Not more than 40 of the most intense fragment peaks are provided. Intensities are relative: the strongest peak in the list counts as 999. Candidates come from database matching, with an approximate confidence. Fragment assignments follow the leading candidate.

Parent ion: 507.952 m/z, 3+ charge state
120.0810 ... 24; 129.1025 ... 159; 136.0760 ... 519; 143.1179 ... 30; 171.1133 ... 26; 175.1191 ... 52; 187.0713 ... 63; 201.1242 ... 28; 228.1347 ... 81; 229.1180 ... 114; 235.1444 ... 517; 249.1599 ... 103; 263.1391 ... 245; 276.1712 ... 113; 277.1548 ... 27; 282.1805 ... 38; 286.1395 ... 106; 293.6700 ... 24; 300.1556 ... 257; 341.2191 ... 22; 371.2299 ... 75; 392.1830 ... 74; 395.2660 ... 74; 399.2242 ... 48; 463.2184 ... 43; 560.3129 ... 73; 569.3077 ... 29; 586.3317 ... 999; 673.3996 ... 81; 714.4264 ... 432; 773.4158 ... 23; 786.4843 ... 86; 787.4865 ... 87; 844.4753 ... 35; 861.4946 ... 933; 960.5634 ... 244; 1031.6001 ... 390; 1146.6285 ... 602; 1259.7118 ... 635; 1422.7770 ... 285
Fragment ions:
175.1191 → y1+ +R
586.3317 → y5+
293.6700 → y5++
714.4264 → y6+ +K
861.4946 → y7+ +F
960.5634 → y8+ +V
1031.6001 → y9+ +A
1146.6285 → y10+ +D
1259.7118 → y11+ +L
1422.7770 → y12+ +Y
263.1391 → b2+ +VY
569.3077 → y5-NH3+
844.4753 → y7-NH3+
235.1444 → a2+
143.1179 → AV-CO internal
171.1133 → AV internal
187.0713 → DA internal
201.1242 → LS internal
228.1347 → NL internal
229.1180 → LD internal
249.1599 → YL-CO internal
276.1712 → FK internal
277.1548 → YL internal
286.1395 → DAV internal
300.1556 → LDA internal
392.1830 → YLD internal
399.2242 → LDAV internal
463.2184 → YLDA internal
120.0810 → F immonium
136.0760 → Y immonium
Candidate: VYLDAVFKPNLSR
Match confidence: 0.99
Competing matches: none
Mods: none
Theoretical neutral mass: 1520.8351 Da
Explained intensity: 91%
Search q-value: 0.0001
Order taken from the database: P9-S12

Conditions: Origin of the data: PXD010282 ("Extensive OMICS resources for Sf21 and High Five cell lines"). Species in the dataset: Spodoptera frugiperda and Trichoplusia ni. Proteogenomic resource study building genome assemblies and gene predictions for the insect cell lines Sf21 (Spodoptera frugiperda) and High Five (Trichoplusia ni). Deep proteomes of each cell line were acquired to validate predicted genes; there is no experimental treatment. Sample conditions: strain: High Five; material: cells; extract: tryptic peptides, high pH reversed-phase prefractionated; method: MaxQuant Andromeda peak list, HCD FTMS. For digestion, trypsin was used. The peak lists were processed by MaxQuant, which moves fragments of known charge to their 1+ m/z.